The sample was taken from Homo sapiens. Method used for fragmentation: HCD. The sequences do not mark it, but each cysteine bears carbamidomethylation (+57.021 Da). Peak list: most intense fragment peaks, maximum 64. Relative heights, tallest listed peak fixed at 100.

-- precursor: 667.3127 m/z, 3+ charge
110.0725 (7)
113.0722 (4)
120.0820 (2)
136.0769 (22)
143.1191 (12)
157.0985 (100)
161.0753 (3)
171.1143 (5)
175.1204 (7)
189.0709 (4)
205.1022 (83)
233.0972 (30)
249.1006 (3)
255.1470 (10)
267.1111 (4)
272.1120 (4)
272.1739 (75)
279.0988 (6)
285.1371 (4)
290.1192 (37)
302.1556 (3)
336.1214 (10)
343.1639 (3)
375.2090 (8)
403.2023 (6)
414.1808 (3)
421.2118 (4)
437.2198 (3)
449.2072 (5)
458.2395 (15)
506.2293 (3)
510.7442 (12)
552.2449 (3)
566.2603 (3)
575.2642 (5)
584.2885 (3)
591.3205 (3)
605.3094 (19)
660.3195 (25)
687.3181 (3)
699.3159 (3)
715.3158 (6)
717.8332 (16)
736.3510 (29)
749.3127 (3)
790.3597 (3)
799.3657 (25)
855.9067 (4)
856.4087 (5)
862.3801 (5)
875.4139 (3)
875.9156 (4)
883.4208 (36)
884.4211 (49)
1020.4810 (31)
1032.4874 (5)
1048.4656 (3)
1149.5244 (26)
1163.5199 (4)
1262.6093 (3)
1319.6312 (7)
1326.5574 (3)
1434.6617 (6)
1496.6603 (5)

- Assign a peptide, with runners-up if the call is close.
  1) TMGLYDGIEHFMFGEPR (99%)

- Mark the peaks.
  {"a2+": 205.1022, "y2+": 272.1739, "y15++": 884.4211, "b3+": 290.1192, "y7+": 883.4208, "y8+": 1020.4810, "b2+": 233.0972, "y6+": 736.3510, "y9+": 1149.5244, "y13++": 799.3657, "y11++": 660.3195, "immonium Y": 136.0769, "y5+": 605.3094, "y12++": 717.8332, "y4+": 458.2395, "internal GL-CO": 143.1191, "y8++": 510.7442, "internal YDG": 336.1214, "y2-NH3+": 255.1470, "a4+": 375.2090, "immonium H": 110.0725, "y1+": 175.1204, "y11+": 1319.6312, "b4+": 403.2023, "internal YD": 279.0988, "y12+": 1434.6617, "internal GL": 171.1143, "y14++ iso1": 856.4087, "y9++": 575.2642, "internal GLYD": 449.2072, "internal EH": 267.1111, "y14++": 855.9067, "internal MG": 189.0709, "b3-H2O+": 272.1120, "y15-H2O++ iso1": 875.9156, "internal HF": 285.1371, "internal EHF": 414.1808, "internal GIEH": 437.2198, "internal MGL": 302.1556, "internal EH-H2O": 249.1006, "y13-H2O++": 790.3597, "y15-H2O++": 875.4139, "internal MG-CO": 161.0753, "y10+": 1262.6093, "immonium F": 120.0820}

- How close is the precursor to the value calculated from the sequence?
  We calculate m/z 667.3062, so the error is +9.7 ppm.

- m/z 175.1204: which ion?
  The peak at m/z 175.1204 is assigned to y1+, which represents the last residue (R), charge 1+.

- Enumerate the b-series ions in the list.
  b2, b3 and b4.